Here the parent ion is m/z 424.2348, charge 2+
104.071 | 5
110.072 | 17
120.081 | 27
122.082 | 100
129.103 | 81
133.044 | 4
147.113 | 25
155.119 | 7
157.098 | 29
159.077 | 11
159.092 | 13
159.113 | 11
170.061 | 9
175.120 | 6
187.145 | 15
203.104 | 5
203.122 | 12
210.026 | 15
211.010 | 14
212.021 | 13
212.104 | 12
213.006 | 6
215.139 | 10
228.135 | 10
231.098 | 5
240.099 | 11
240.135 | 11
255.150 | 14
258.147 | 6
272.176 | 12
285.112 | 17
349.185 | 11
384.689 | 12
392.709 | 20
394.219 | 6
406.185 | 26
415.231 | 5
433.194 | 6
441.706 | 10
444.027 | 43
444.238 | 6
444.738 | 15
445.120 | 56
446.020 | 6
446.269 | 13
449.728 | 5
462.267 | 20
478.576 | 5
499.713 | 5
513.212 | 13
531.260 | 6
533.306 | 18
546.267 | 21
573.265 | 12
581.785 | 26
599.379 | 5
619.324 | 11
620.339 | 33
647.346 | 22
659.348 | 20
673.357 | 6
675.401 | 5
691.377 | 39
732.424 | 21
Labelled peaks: 175.120 -> y1+ | 349.185 -> y3+ | 462.267 -> y4+ | 533.306 -> y5+ | 620.339 -> y6+ | 691.377 -> y7+ | 157.098 -> b2+ | 228.135 -> b3+ | 673.357 -> b8+ | 129.103 -> a2+ | 415.231 -> p-H2O++ | 240.135 -> internal VAS-H2O | 258.147 -> internal VAS
Best match: GVASALSSR, 99%
Mods: none | Bonds covered: 6 of 8 | Protein match: Hemoglobin subunit gamma-2 (HBG2, P69892) | Location: 137-145 | Neutral mass: 846.455 Da

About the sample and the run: Sampled organism(s): Homo sapiens. Recorded for this sample: material: tracheal aspirate; clinical group: intubated premature infant with lung injury. For digestion, trypsin was used. Instrument: Q Exactive; fragmentation: HCD.